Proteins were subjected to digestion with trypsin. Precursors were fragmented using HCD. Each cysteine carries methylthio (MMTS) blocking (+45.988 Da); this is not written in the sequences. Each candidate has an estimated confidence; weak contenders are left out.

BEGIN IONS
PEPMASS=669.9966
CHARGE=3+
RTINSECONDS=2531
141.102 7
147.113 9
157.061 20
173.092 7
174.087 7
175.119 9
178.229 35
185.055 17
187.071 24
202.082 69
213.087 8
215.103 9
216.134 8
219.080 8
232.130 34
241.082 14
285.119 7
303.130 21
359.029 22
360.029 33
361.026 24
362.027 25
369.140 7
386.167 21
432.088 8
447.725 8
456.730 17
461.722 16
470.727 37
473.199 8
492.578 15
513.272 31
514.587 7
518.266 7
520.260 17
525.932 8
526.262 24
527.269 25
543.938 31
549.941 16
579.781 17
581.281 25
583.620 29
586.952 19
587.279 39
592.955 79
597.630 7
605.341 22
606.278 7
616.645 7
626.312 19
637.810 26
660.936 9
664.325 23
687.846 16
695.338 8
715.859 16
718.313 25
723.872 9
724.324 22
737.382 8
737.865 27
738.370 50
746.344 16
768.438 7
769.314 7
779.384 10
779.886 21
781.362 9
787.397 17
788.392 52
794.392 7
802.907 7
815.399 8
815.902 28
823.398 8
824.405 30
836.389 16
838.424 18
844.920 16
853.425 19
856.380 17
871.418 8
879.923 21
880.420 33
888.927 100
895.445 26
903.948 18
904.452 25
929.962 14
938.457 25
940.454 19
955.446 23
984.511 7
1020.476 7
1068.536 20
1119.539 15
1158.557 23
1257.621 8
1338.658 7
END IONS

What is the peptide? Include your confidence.
SNTTSKPSHLVDAHTAEVN, 99%

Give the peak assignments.
internal TA at 173.09; a2 at 174.09; b2-NH3 at 185.06; internal DA at 187.07; b2 at 202.08; y2-NH3 at 215.10; internal SK at 216.13; y2 at 232.13; b3-H2O at 285.12; b3 at 303.13; b4-H2O at 386.17; b9-H2O²⁺ at 461.72; b9²⁺ at 470.73; b5-H2O at 473.20; b10-H2O²⁺ at 518.27; y10-NH3²⁺ at 526.26; b10²⁺ at 527.27; y12-H2O²⁺ at 637.81; prec-NH3³⁺ at 664.33; y13²⁺ at 695.34; y7-NH3 at 724.32; b14²⁺ at 738.37; b15-H2O²⁺ at 779.89; y15-NH3²⁺ at 794.39; y15²⁺ at 802.91; b16-H2O²⁺ at 815.40; b16-NH3²⁺ at 815.90; b16²⁺ at 824.41; y16-NH3²⁺ at 844.92; y16²⁺ at 853.43; y8 at 856.38; b17-H2O²⁺ at 879.92; b17-NH3²⁺ at 880.42; b17²⁺ at 888.93; y17-NH3²⁺ at 895.45; y17²⁺ at 903.95; y17²⁺ M+1 at 904.45; b18-NH3²⁺ at 929.96; b18²⁺ at 938.46; b9 at 940.45; y9 at 955.45; y10 at 1068.54; b13 at 1338.66

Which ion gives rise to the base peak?
Peak m/z 888.927 -> b17²⁺: the first 17 residues (SNTTSKPSHLVDAHTAE), charge 2+.

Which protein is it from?
Histone-binding protein RBBP7 (Rbbp7, Q60973), residues 258 to 276.

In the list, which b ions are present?
b2, b3, b9, b10, b13, b14, b16, b17 and b18.

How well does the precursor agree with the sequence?
The m/z calculates to 669.9959, so the error is +1.1 ppm.